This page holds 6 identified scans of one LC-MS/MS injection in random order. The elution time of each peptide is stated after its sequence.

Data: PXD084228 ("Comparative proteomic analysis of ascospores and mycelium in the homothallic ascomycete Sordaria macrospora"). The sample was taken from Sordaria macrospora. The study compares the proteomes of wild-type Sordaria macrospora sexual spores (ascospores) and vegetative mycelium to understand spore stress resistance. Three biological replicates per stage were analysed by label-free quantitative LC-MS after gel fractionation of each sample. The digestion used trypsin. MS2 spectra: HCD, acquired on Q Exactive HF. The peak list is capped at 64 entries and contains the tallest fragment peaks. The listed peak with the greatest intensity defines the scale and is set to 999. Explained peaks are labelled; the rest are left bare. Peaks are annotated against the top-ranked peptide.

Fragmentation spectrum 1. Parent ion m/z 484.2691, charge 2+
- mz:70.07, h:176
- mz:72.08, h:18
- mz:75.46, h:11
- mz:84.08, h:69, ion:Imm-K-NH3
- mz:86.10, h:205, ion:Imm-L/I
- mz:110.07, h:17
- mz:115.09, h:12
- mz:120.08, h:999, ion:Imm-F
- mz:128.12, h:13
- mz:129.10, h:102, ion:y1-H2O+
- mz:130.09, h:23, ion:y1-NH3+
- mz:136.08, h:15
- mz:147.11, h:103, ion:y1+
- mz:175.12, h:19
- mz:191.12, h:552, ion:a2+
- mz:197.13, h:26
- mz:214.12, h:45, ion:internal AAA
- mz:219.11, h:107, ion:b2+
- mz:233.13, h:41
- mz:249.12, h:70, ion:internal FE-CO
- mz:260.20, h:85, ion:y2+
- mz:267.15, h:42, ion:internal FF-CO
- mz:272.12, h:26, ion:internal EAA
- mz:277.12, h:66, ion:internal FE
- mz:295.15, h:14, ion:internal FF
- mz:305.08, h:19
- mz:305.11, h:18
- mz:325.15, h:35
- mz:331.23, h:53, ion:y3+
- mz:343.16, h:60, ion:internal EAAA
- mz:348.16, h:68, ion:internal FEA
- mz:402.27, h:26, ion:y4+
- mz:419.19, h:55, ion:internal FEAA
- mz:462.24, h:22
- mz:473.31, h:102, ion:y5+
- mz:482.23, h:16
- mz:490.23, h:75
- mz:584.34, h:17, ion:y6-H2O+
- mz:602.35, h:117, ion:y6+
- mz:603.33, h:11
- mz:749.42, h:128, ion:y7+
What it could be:
1. AFFEAAAIK - 0.99
RT: 35.7 min

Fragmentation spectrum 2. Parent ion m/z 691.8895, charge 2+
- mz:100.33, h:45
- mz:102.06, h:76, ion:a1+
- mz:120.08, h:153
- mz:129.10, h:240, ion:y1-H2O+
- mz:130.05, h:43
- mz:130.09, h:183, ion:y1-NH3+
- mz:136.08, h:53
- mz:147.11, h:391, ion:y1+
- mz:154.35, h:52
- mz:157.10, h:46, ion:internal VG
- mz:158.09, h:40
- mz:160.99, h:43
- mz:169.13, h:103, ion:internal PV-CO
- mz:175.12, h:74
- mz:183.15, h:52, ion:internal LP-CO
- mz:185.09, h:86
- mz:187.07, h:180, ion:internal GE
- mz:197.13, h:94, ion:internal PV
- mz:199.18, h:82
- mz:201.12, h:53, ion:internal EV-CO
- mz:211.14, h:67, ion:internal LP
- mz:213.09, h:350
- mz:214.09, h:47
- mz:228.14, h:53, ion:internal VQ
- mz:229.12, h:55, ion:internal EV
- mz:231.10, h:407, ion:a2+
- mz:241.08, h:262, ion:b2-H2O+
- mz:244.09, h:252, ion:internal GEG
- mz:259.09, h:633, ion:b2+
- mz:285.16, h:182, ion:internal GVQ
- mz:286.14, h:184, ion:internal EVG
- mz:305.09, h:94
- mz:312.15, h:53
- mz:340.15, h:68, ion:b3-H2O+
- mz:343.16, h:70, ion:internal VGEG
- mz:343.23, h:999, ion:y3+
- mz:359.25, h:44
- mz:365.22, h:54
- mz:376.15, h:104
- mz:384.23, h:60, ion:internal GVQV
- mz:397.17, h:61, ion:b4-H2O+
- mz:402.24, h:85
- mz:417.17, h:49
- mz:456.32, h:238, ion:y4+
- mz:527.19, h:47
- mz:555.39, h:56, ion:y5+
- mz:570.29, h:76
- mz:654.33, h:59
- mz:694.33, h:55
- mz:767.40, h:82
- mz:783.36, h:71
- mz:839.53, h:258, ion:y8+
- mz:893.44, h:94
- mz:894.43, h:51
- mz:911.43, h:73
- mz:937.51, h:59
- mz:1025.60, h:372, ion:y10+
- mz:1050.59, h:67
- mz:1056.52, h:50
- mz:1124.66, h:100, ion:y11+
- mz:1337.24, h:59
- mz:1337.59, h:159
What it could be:
1. EEVGEGVQVLPVK - 0.90
RT: 38.3 min

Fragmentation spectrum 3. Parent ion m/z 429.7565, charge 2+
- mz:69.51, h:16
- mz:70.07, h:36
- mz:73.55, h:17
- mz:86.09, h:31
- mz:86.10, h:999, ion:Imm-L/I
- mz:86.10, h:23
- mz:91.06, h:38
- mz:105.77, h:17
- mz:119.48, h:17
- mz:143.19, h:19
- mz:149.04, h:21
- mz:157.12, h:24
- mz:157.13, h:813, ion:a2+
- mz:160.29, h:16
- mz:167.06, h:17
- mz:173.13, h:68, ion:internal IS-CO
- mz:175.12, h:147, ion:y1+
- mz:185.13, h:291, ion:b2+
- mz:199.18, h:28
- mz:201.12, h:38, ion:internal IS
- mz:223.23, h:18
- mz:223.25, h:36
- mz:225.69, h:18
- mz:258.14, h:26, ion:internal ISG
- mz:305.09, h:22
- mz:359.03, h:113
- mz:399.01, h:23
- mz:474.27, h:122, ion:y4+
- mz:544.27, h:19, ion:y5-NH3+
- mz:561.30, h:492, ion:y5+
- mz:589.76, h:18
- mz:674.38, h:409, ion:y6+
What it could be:
1. AIISGLER - 0.95
RT: 24.4 min

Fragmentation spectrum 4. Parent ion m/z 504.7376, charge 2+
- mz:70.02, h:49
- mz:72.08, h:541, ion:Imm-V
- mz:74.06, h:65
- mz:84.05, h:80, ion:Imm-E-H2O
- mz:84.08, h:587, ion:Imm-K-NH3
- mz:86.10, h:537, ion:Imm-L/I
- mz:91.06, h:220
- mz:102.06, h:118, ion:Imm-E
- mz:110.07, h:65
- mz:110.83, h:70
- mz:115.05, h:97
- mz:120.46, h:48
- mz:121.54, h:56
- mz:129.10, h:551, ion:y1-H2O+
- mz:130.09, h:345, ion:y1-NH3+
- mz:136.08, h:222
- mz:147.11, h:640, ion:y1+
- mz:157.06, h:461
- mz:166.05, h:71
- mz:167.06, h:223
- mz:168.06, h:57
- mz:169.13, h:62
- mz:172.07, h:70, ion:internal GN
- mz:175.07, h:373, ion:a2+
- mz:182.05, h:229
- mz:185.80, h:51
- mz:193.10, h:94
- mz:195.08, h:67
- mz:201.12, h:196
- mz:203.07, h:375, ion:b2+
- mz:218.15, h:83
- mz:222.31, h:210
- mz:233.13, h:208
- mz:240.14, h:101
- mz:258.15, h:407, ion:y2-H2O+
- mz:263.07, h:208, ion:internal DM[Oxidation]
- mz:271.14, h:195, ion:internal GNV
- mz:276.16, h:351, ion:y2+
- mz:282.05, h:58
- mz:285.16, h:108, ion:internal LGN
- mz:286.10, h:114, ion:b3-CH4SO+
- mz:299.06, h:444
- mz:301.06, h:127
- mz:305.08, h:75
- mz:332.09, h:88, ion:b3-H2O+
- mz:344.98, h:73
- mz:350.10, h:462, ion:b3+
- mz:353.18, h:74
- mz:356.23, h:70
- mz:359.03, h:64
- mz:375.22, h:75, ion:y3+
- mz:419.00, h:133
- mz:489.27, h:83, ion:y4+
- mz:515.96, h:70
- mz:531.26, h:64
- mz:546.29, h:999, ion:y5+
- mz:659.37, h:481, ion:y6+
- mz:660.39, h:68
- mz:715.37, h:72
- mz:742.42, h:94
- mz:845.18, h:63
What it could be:
1. SDM[Oxidation]LGNVEK - 0.99
RT: 15.5 min

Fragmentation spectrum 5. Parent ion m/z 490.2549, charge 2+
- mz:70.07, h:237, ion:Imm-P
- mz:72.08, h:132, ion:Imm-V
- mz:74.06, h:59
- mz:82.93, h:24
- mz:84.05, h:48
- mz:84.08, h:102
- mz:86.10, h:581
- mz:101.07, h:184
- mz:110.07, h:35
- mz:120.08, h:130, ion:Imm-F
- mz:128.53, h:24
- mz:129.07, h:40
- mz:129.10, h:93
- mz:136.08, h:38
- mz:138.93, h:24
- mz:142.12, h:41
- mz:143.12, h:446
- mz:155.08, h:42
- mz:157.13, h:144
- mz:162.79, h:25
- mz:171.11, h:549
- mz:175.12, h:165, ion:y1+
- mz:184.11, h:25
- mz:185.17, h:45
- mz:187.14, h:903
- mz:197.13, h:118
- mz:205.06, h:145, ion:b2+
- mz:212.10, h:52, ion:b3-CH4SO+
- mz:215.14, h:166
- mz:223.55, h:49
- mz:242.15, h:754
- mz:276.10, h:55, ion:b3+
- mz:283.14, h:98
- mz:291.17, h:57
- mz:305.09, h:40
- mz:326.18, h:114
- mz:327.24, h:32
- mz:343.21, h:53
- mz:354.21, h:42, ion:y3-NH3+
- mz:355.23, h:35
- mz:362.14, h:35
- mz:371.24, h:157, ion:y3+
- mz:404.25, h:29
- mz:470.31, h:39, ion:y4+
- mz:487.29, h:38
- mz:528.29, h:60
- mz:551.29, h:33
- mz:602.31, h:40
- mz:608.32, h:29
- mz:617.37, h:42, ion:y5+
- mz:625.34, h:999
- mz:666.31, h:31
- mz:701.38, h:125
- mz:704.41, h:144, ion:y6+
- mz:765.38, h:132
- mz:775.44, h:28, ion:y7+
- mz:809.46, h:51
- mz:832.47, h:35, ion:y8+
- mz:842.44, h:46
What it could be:
1. M[Oxidation]GASFVPVR - 0.99
RT: 23.9 min

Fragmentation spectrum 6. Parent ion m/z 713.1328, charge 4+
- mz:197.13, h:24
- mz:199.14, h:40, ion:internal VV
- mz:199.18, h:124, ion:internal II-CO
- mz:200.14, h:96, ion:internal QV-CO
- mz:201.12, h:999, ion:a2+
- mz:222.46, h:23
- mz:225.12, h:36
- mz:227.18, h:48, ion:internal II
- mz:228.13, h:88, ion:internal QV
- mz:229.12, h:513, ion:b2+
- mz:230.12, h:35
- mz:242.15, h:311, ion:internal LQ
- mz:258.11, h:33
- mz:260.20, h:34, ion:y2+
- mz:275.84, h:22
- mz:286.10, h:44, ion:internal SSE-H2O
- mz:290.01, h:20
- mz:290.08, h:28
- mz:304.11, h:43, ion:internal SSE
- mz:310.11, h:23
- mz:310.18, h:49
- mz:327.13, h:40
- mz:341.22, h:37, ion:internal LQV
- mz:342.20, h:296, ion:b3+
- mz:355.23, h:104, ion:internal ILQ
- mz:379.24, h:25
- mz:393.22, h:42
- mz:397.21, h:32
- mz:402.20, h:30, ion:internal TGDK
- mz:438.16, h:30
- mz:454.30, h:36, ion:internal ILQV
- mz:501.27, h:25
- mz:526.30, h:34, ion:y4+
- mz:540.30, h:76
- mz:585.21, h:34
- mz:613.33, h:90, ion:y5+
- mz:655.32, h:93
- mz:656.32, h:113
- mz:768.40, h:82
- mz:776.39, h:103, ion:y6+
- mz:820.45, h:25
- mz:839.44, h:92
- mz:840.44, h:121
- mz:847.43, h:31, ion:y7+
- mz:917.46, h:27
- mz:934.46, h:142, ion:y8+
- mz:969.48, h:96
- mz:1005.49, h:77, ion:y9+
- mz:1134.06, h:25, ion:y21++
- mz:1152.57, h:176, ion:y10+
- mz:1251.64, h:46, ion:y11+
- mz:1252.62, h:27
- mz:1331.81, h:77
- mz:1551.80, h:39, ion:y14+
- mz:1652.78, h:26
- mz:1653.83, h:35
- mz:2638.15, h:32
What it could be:
1. DIILQVVSSEITGDKVFASAYSHELK - 0.99
RT: 74.3 min